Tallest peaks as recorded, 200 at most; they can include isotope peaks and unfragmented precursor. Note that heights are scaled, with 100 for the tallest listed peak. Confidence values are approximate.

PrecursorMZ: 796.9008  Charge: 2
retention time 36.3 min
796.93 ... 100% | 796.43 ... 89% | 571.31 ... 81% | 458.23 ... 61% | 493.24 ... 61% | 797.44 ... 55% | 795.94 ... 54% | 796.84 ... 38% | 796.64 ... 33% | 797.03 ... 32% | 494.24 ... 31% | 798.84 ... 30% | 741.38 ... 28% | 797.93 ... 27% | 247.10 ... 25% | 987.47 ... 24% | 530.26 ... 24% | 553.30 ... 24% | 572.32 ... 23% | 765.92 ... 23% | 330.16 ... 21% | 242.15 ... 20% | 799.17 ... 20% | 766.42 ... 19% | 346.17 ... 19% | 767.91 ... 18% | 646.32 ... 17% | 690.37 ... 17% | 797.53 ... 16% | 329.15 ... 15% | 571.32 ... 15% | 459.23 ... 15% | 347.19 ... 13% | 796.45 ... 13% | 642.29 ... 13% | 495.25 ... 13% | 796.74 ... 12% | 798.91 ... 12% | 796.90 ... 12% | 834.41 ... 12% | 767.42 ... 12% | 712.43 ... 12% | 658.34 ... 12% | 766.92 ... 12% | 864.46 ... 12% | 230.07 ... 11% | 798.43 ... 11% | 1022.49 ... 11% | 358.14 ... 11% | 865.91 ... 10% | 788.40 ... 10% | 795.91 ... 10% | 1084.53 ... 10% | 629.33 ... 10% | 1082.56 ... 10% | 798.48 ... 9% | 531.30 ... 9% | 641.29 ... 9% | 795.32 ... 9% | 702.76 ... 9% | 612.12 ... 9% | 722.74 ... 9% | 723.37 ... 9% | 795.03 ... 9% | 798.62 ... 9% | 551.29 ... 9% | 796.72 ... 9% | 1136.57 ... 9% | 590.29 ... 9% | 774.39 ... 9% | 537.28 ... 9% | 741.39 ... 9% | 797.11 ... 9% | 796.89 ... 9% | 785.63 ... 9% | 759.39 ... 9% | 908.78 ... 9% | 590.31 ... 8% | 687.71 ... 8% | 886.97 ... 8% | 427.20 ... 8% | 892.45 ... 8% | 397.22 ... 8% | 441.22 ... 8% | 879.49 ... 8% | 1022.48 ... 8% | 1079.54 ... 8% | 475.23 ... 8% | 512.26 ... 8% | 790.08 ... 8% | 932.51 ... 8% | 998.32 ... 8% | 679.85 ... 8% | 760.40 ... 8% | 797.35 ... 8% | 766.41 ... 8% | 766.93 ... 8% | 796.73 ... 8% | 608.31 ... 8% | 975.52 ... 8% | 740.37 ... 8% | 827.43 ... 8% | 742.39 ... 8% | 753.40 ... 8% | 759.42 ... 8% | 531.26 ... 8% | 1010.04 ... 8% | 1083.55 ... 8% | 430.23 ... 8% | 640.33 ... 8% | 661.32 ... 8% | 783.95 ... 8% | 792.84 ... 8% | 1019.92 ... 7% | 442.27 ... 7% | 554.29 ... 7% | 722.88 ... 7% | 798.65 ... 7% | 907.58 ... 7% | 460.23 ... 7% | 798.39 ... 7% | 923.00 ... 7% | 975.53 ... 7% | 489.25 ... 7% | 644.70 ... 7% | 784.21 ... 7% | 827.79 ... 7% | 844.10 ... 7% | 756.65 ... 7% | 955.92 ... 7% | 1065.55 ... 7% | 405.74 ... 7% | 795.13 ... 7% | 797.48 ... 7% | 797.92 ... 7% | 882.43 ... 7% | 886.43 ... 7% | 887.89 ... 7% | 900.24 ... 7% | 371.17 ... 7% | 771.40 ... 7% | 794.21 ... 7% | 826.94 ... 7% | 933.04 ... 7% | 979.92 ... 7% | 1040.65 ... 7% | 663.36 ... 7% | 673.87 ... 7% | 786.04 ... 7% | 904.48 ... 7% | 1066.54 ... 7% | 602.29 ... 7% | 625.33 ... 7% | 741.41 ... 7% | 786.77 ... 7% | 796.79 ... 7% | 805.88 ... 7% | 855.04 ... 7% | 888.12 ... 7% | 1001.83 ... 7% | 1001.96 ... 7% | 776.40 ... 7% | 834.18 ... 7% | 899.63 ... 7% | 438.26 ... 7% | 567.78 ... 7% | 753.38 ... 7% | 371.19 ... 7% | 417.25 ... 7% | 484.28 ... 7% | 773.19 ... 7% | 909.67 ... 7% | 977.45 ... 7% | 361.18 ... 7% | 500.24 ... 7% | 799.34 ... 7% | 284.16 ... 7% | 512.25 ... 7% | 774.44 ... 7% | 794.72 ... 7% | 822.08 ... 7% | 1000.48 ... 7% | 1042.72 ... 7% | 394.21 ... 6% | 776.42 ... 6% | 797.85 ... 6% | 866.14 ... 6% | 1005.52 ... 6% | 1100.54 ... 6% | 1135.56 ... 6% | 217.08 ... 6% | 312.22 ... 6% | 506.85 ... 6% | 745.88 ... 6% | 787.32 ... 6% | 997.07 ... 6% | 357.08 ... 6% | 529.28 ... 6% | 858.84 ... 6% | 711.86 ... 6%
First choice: SELQLSTGNGLFVNN (prob. 99%)
Modifications: none
Theoretical neutral mass: 1591.7842 Da
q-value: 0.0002
Measured neutral mass: 1591.787 Da
Residues the ladder does not order: S1-E2, G8-N9
Identified fragments: 217.08 is b2; 247.10 is y2; 329.15 is y3-NH3; 330.16 is b3; 346.17 is y3; 417.25 is internal GLFV; 430.23 is a4; 442.27 is internal LQLS; 458.23 is b4; 459.23 is b4 isotope; 460.23 is b4 2nd isotope; 475.23 is y4-H2O; 493.24 is y4; 494.24 is y4 isotope; 495.25 is y4 2nd isotope; 553.30 is b5-H2O; 554.29 is b5-NH3; 571.31 is b5; 640.33 is b6-H2O; 646.32 is y6-NH3; 658.34 is b6; 663.36 is y6; 741.38 is b7-H2O; 742.39 is b7-H2O isotope; 759.39 is b7; 760.40 is b7 isotope; 788.40 is precursor-NH3++; 796.90 is precursor++; 834.41 is y8; 987.47 is b10; 1022.49 is y10; 1082.56 is b11-H2O; 1100.54 is b11; 1135.56 is y11; 1136.57 is y11 isotope

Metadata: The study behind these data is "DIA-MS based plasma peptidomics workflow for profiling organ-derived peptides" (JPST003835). Source organism: Mus musculus. Sample details: material: pancreas; extract: endogenous peptide extract. Protease treatment was omitted before the peptides were measured. What were the spectra measured on? timsTOF HT.